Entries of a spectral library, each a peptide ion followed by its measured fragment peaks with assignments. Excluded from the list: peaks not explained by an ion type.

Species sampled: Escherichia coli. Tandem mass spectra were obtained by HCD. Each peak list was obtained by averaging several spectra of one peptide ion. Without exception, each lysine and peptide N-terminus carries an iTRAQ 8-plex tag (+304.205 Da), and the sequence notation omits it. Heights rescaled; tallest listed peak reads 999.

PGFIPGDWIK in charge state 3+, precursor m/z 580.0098
159.093 [612] (imm W)
270.111 [450] (int. PGD)
305.212 [284] (tag ion)
451.319 [999] (y1)
456.192 [113] (int. PGDW)
459.288 [284] (b2)
564.405 [240] (y2)
578.362 [251] (a3)
606.359 [563] (b3)
750.485 [79] (y3)
865.507 [19] (y4)
922.532 [60] (y5)
988.548 [120] (b7)
1019.589 [72] (y6)
Conf.: high, 99%